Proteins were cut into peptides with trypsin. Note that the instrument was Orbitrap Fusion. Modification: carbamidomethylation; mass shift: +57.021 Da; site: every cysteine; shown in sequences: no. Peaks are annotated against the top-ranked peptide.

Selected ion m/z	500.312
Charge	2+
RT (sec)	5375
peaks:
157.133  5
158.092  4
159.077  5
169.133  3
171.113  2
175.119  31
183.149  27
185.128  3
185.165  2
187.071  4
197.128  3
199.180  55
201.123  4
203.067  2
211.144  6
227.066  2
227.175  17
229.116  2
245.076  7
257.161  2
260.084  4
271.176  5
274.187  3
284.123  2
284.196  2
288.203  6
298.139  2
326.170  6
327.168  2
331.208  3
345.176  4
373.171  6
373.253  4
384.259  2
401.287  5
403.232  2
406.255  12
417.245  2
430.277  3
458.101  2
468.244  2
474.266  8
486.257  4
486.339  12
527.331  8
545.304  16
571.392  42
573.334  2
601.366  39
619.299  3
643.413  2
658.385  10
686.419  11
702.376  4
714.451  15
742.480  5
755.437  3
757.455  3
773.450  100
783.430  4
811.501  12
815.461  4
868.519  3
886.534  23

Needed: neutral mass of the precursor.
Mass (neutral) 998.609 Da, computed as (m/z − 1.00728) × 2.

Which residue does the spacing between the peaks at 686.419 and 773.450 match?
A difference of 87.031 is observed; it matches serine (S), residue mass 87.032.

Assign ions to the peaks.
158.09 y1-NH3; 171.11 internal GL; 175.12 y1; 199.18 a2; 201.12 internal LS; 203.07 internal SD; 227.18 b2; 271.18 y2-NH3; 284.20 internal GLI; 288.20 y2; 373.17 internal LSDG; 384.26 y3-NH3; 401.29 y3; 468.24 b5-H2O; 486.26 b5; 571.39 y5; 686.42 y6; 755.44 y7-H2O; 773.45 y7; 868.52 y8-H2O; 886.53 y8

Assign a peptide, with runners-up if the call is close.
{"ILSDGLILR": "almost certain, 99%"}
Another precursor seems to contribute: EDVLAALDR (2+), giving 245.08 b2; 403.23 y3; 474.27 y4; 545.30 y5; 658.39 y6; 757.46 y7